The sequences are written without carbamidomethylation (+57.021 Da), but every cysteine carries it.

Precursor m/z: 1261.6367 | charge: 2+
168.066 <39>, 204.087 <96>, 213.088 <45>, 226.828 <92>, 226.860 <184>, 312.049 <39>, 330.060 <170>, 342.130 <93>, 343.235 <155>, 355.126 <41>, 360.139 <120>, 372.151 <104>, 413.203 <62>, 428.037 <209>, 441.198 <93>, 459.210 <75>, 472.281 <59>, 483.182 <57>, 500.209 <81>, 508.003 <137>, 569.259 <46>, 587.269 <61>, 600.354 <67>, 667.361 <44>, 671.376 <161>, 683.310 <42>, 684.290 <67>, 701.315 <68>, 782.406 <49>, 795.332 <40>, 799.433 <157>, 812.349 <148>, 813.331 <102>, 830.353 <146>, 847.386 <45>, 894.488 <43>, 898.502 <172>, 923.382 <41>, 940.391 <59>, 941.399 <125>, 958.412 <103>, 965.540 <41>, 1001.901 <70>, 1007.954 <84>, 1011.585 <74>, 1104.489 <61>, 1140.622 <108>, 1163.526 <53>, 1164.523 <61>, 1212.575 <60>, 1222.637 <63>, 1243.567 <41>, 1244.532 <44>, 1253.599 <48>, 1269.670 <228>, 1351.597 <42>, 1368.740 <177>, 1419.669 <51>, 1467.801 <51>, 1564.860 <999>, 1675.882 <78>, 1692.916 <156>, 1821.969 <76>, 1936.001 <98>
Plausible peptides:
1. ETEVQNEQPVVEEIVQAQEPVK	99%
PTMs: none | Monoisotopic mass: 2521.2548 Da | Error: +1.6 ppm | Bonds covered: 16 of 21 | Species: Escherichia coli | Precursor neutral mass: 2521.259 Da
Peak labels:
213.088: b2-18
342.130: b3-18
343.235: y3
360.139: b3
372.151: int QNE
441.198: b4-18
459.210: b4
472.281: y4
500.209: int QNEQ
569.259: b5-18
587.269: b5
671.376: y6
684.290: b6-17
701.315: b6
782.406: y7-17
799.433: y7
812.349: b7-18
813.331: b7-17
830.353: b7
898.502: y8
940.391: b8-18
958.412: b8
1011.585: y9
1140.622: y10
1253.599: b11
1269.670: y11
1368.740: y12
1467.801: y13
1564.860: y14
1675.882: y15-17
1692.916: y15
1821.969: y16
1936.001: y17

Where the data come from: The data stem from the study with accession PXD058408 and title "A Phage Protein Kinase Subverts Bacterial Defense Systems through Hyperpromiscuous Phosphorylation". Source organism: Escherichia coli. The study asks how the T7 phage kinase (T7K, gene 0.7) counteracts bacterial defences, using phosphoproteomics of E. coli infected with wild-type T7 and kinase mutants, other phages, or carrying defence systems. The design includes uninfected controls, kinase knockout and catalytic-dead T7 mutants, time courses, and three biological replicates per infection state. The proteins had been digested by trypsin. Fragmentation | HCD.